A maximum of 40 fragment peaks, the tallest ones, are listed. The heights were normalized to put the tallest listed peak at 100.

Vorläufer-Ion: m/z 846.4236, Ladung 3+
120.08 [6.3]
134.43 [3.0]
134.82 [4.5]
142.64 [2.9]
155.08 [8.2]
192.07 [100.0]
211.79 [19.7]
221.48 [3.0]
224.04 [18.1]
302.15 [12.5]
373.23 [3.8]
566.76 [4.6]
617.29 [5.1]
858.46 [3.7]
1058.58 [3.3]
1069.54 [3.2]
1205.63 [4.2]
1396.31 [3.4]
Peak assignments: 858.46 y8 | 1058.58 y10 | 155.08 b2 | 302.15 b3 | 566.76 b10++ | 617.29 b11++ | 120.08 imm(F)
Candidates:
#1 PGFVTYDSQHTVFVTPDADTVIK	0.90
Mods: none
Formula: C116H173N27O37
Calculated mass: 2536.2486 Da
Protein: Rqc2 homolog RqcH (rqcH, O34693)
Residues: 544-566
Protein's organism: Bacillus subtilis
Neutral mass: 2536.249 Da

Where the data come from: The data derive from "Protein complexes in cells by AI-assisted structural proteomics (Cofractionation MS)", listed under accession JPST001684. Sample species: Bacillus subtilis subsp. subtilis str. 168. The sample: strain: 168. The sample was digested using trypsin. Mass spectrometer used: Q Exactive.